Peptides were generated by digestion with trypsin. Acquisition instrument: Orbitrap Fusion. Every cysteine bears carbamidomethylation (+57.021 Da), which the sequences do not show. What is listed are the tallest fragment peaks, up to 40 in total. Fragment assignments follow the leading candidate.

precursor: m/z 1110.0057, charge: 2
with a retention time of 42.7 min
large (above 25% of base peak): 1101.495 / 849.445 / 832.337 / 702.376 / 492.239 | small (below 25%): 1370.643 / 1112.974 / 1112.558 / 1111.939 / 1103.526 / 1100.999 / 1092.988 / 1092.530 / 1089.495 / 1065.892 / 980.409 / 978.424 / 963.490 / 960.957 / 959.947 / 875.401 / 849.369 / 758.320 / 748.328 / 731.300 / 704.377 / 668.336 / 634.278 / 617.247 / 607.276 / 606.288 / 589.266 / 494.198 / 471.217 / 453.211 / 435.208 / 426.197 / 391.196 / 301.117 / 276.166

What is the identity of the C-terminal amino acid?
Arginine, R.

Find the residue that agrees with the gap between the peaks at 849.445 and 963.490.
The observed gap, 114.045, agrees with the residue mass of asparagine (N), 114.043.

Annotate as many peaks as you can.
y2 at 276.166 | y3 at 391.196 | y4 at 492.239 | y6 at 702.376 | y7 at 849.445 | y8 at 963.490 | y9 at 1092.530 | y11 at 1370.643 | y16++ at 959.947 | b3 at 301.117 | b5 at 471.217 | b6 at 634.278 | b7 at 748.328 | b8 at 849.369 | b5-H2O at 453.211 | b6-NH3 at 617.247 | b7-NH3 at 731.300 | b8-NH3 at 832.337 | b9-H2O at 978.424 | a6 at 606.288 | p-H2O++ at 1100.999 | p-NH3++ at 1101.495

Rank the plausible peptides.
GNEGLYNTFMENFPITDTR (secure)

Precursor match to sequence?
From the calculated m/z, 1110.0073, an error of -1.5 ppm follows.

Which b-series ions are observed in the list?
b3, b5, b6, b7 and b8.

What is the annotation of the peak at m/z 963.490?
The ion y8 accounts for m/z 963.490: the last 8 residues (NFPITDTR), charge 1+.

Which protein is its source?
DNA-directed RNA polymerase subunit beta (rpoB, A0AA94JQF3, Flavobacterium columnare), residues 45 to 63 (other genes whose proteins hold it: 1).